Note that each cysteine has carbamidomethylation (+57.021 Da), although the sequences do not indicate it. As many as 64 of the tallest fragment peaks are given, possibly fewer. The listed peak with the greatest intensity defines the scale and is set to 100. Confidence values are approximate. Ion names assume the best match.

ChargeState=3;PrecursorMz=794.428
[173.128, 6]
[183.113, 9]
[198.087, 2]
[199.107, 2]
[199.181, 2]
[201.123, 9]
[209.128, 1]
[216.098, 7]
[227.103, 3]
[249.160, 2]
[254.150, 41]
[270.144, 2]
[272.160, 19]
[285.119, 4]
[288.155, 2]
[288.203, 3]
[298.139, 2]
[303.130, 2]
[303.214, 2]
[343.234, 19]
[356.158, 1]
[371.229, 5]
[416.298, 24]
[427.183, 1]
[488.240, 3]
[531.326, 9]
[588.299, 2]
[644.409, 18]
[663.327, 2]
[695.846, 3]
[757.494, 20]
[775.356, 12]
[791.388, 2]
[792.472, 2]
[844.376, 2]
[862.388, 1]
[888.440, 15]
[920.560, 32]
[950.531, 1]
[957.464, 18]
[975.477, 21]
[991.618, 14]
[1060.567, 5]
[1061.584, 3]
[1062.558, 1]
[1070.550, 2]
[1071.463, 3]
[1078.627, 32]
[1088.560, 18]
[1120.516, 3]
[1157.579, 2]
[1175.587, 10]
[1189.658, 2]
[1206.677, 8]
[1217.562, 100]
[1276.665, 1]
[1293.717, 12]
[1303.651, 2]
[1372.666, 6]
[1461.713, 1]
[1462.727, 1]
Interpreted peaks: y2+ = 303.214, y3+ = 416.298, y4+ = 531.326, y5+ = 644.409, y6+ = 757.494, y7+ = 920.560, y9+ = 1078.627, y10+ = 1206.677, y11+ = 1293.717, b2+ = 201.123, b7+ = 775.356, b8+ = 888.440, b9+ = 975.477, b9++ = 488.240, b10+ = 1088.560, b11+ = 1175.587, b11++ = 588.299, b12+ = 1303.651, b13++ = 695.846, b14+ = 1461.713, y10-NH3+ = 1189.658, b2-H2O+ = 183.113, b3-H2O+ = 298.139, b9-H2O+ = 957.464, b10-H2O+ = 1070.550, b11-H2O+ = 1157.579, b13-H2O+ = 1372.666, a2+ = 173.128, a3+ = 288.155, a10+ = 1060.567, internal-SQ-H2O = 198.087, internal-SQ = 216.098, internal-SQS-H2O = 285.119, internal-SQS = 303.130, b14+ isotope = 1462.727
Best candidate: LSDRSSEISLSQSAYIIDLRK
P(correct): 99%
PTMs: none; Formula: C102H173N29O36; Calculated monoisotopic mass: 2380.2598 Da; Bonds covered: 14 of 20; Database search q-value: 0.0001

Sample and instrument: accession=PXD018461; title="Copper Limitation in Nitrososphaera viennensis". The sample material stems from Nitrososphaera viennensis EN76. The proteins underwent trypsin digestion. The instrument in this experiment was Q Exactive Plus. These are deconvoluted peaks, so an ion of higher charge, the precursor included, can appear at its 1+ m/z.